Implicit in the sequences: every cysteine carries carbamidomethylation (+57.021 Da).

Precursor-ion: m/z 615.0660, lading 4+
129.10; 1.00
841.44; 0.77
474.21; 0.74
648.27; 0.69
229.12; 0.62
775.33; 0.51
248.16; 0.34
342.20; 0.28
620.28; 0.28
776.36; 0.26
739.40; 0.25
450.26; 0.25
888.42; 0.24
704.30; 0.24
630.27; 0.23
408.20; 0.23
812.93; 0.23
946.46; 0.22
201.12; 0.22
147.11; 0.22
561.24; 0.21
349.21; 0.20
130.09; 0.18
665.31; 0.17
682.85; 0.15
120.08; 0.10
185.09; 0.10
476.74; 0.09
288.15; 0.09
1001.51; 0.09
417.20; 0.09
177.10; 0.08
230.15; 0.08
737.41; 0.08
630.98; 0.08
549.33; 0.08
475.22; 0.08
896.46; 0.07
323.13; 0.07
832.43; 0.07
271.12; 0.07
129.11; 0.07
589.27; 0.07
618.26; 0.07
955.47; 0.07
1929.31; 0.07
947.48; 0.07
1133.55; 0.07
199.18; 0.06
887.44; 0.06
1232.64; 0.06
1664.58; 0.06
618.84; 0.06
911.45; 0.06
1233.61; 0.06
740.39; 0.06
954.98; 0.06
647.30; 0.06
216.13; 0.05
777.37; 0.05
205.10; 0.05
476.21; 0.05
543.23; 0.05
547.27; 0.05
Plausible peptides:
1) MRADSSKGFLERPSSASTVTTTK - almost certain
PTMs: none
Formula: C102H173N31O37S
Calculated monoisotopic mass: 2456.2329 Da
Explained intensity: 65%
Source protein: V-set and immunoglobulin domain-containing protein 2 (VSIG2, Q96IQ7)
Protein positions: 298-320
Taxon: Homo sapiens
Precursor neutral mass: 2456.235 Da
Assignments: 129.10 = y1-H2O | 841.44 = y16++ | 474.21 = b4 | 648.27 = b6 | 248.16 = y2 | 620.28 = a6 | 739.40 = y14++ | 450.26 = y4 | 630.27 = b6-H2O | 408.20 = b11+++ | 812.93 = y15++ | 946.46 = b18-NH3++ | 201.12 = int TV | 147.11 = y1 | 561.24 = b5 | 349.21 = y3 | 130.09 = y1-NH3 | 682.85 = y13++ | 120.08 = immonium F | 185.09 = int PS | 288.15 = b2 | 417.20 = b8++ | 177.10 = int GF-CO | 230.15 = y2-H2O | 737.41 = y7 | 549.33 = y5 | 832.43 = y16-H2O++ | 271.12 = b2-NH3 | 216.13 = int SK | 205.10 = int GF | 543.23 = b5-H2O | 547.27 = b10++

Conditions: The sample under study is from Homo sapiens. Note that fragmentation was by HCD.